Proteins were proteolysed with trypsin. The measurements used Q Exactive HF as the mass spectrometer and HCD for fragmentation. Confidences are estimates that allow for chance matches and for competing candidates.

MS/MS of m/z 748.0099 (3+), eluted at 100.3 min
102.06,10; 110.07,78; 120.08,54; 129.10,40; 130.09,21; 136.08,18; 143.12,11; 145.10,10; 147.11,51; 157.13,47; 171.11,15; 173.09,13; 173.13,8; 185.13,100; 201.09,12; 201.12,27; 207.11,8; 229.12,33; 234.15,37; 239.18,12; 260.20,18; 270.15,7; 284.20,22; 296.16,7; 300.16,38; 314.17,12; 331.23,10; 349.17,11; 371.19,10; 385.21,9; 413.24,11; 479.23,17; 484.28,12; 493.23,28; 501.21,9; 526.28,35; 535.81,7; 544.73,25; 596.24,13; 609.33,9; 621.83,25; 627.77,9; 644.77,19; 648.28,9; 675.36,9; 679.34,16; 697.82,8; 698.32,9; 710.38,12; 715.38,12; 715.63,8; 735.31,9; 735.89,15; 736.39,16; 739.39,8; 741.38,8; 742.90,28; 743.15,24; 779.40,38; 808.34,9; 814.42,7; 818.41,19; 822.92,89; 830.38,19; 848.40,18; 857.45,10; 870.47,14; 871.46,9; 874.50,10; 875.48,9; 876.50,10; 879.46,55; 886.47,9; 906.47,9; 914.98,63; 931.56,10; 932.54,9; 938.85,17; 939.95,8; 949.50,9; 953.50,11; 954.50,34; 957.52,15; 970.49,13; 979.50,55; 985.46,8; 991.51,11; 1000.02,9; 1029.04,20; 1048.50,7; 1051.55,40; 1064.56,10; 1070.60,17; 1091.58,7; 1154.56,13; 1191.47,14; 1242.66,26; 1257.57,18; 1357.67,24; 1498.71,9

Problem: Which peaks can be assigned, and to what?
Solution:
m/z 147.11: y1
m/z 234.15: y2
m/z 349.17: y3
m/z 609.33: y5
m/z 710.38: y6
m/z 857.45: y7
m/z 954.50: y8
m/z 1051.55: y9
m/z 526.28: y9^2
m/z 1154.56: y10
m/z 1257.57: y11
m/z 697.82: y12^2
m/z 939.95: y16^2
m/z 501.21: b4
m/z 648.28: b5
m/z 735.31: b6
m/z 848.40: b7
m/z 985.46: b8
m/z 493.23: b8^2
m/z 544.73: b9^2
m/z 1191.47: b10
m/z 596.24: b10^2
m/z 644.77: b11^2
m/z 129.10: y1-H2O
m/z 130.09: y1-NH3
m/z 296.16: y5-H2O^2
m/z 830.38: b7-H2O
m/z 808.34: b14-H2O^2
m/z 207.11: a2
m/z 102.06: imm. E
m/z 110.07: imm. H
m/z 120.08: imm. F
m/z 698.32: y12^2 iso1

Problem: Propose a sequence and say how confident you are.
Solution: {"FSEHFSIHCCPPFTFLN[Deamidated]SK": "99%"}

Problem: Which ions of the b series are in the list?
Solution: b4, b5, b6, b7, b8, b9, b10 and b11.

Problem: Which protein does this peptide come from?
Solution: Myelin-associated oligodendrocyte basic protein (Mobp, Q9D2P8), residues 18 to 36.

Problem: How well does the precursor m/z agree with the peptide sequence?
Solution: Calculated m/z 748.0081 implies an error of +2.5 ppm.